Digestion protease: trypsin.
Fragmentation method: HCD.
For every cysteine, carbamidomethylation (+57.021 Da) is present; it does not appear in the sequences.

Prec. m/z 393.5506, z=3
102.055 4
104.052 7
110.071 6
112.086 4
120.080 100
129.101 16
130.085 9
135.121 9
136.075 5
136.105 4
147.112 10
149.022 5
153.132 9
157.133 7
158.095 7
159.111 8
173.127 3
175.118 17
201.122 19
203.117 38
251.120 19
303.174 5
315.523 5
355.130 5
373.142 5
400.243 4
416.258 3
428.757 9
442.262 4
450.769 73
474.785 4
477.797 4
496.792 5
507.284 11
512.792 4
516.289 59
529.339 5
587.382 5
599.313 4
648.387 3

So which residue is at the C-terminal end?
That is arginine (R).

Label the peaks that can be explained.
175.118 → y1 +R
303.174 → y2 +Q
416.258 → y3 +L
529.339 → y4 +L
400.243 → y6^2 +NR
450.769 → y7^2 +T
516.289 → y8^2 +M
158.095 → y1-17
442.262 → y7-17^2
507.284 → y8-18^2
251.120 → a2
104.052 → immonium M
112.086 → immonium R-17
120.080 → immonium F

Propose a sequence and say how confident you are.
FMTNRLLQR [0.99]

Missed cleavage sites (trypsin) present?
After R5; 1 in total.